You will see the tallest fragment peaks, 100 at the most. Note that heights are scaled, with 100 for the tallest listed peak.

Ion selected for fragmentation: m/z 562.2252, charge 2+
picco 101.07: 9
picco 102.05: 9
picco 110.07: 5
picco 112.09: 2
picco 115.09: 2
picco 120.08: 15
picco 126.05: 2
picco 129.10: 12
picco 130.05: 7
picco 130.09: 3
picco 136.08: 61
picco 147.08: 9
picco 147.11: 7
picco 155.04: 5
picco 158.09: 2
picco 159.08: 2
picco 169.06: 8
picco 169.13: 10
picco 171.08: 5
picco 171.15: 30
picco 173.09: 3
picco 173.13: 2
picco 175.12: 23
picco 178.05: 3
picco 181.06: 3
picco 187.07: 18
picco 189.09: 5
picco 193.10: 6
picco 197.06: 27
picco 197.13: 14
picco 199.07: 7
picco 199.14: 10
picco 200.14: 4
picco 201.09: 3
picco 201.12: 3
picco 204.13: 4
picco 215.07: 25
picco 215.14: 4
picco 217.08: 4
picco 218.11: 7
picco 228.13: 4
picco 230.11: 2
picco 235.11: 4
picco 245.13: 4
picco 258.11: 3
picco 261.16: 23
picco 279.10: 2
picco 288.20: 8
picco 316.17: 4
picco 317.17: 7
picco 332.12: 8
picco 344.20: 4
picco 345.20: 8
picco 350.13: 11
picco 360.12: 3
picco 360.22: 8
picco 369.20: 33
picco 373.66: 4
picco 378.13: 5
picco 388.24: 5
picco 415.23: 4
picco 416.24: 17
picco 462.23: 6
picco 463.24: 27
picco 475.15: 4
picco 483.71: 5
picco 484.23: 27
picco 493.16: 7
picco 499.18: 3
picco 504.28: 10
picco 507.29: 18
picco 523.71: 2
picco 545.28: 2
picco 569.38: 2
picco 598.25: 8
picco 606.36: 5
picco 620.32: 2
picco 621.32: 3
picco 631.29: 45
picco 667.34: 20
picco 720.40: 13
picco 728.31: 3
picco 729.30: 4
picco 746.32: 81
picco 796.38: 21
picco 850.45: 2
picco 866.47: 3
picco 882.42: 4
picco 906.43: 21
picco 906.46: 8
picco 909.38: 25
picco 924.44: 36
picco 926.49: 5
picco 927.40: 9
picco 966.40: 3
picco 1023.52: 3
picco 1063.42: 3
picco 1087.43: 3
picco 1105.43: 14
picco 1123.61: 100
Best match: (ac)-DGYDFDGHR
Assignment confidence: moderate
Close rivals: none
Peaks accounted for: 110.07 Imm-H; 112.09 Imm-R-NH3; 120.08 Imm-F; 130.05 a1; 136.08 Imm-Y; 158.09 y1-NH3; 175.12 y1; 187.07 a2; 197.06 b2-H2O; 215.07 b2; 350.13 a3; 360.12 b3-H2O; 369.20 y3; 373.66 y6²⁺; 378.13 b3; 475.15 b4-H2O; 483.71 y8²⁺; 484.23 y4; 493.16 b4; 631.29 y5; 728.31 y6-H2O; 729.30 y6-NH3; 746.32 y6; 909.38 y7; 966.40 y8

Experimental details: The sample was taken from Nicotiana benthamiana. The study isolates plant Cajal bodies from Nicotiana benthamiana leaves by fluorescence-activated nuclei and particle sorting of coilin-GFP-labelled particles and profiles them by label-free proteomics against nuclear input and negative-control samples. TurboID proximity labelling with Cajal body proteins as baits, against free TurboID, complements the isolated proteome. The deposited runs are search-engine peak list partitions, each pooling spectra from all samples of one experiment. Formaldehyde-fixed leaves; FANS then FAPS of CoilinA-GFP particles, ultracentrifugation; or TurboID biotin labelling with streptavidin enrichment. SDS-PAGE in-gel digestion, C18 StageTips; nanoLC-MS/MS on Exploris 480 (top20 HCD) or Q Exactive HF (top7). The sample: material: leaf nuclear fractions and isolated Cajal bodies; extract: fluorescence-activated sorted nuclei and particles, crosslink reversed; method: label-free, Orbitrap Exploris 480, top20 HCD; pooled peak list. The protein sample was treated with trypsin for digestion. Peaks come from MaxQuant's processed lists, in which most multiply charged fragments are given as 1+.